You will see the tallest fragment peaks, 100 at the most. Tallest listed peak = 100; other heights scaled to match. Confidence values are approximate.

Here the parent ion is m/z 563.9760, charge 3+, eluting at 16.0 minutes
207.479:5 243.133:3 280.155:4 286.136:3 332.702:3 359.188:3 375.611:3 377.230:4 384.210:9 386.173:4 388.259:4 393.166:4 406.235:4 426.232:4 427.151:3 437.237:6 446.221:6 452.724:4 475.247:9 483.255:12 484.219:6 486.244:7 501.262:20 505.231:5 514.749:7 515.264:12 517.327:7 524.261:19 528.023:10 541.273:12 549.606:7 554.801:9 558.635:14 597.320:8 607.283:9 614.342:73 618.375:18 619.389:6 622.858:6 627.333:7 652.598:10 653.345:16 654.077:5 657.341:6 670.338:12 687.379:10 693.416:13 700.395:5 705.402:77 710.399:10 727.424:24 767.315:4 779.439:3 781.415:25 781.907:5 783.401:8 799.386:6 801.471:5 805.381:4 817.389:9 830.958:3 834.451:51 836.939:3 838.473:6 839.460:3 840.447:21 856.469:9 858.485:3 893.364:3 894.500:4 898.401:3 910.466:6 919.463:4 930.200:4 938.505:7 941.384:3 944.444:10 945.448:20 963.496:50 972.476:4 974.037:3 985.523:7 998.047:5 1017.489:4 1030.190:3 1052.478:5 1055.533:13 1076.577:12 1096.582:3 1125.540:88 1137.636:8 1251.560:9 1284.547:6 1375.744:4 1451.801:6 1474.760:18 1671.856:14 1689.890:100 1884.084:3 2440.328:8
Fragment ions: 517.327: y4+, 618.375: y5+ +T, 705.402: y6+ +S, 834.451: y7+ +E, 963.496: y8+ +E, 1076.577: y9+ +L, 1375.744: y12+ +DAI, 1474.760: y13+ +V, 781.415: y14++ +S, 501.262: b5+, 614.342: b6+ +I, 727.424: b7+ +L, 856.469: b8+ +E, 985.523: b9+ +E, 687.379: y6-H2O+, 483.255: b5-H2O+, 597.320: b6-NH3+, 710.399: b7-NH3+, 838.473: b8-H2O+, 839.460: b8-NH3+, 1055.533: b10-NH3+, 1689.890: p+, 286.136: internal-VDA, 359.188: internal-TEK, 446.221: internal-STEK, 619.389: y5+ M+1, 781.907: y14++ M+1
Peptide: KSVDAILEESTEKLK [99%]
Calculated mass: 1688.9196 Da
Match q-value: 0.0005
Source protein: Ubiquitin carboxyl-terminal hydrolase 47 (Usp47, A0A8I6A571)
Protein's organism: Rattus norvegicus
Precursor neutral mass: 1688.906 Da
Order not fixed by the main ion series: D4-A5, E12-K15

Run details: Source species: Rattus norvegicus. Released neuropeptides captured on C18 microbeads placed on striatal slices, eluted and analysed by nanoLC-nanoESI-TIMS-MS/MS on a Bruker timsTOF Pro 2. Experimental condition: material: striatal slice releasate; extract: C18 microbead capture. Take into account that no protease digestion was applied to these peptides. The experiment used timsTOF Pro 2 as its mass spectrometer.